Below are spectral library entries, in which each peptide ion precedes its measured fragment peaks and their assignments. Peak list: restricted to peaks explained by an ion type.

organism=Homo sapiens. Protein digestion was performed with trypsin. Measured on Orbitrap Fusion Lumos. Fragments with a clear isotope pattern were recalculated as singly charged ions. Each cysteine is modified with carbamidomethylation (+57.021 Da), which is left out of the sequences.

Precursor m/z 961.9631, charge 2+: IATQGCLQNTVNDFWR
185.128 26 b2
508.267 15 y3
623.293 11 y4
737.341 31 y5
810.862 10 y13-NH3 2+
836.412 13 y6
1051.500 64 y8
1179.554 60 y9
1509.693 100 y12
ID confidence: 99%

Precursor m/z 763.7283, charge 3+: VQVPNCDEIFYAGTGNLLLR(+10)
120.081 27 F immonium
136.075 37 Y immonium
228.134 24 b2
298.212 9 y2
327.202 16 b3
616.202 18 PNCDE internal
695.444 14 y6
796.492 8 y7
853.514 100 y8
924.550 61 y9
942.395 8 b8
1055.481 27 b9
1087.618 19 y10
1202.549 20 b10
ID confidence: 90%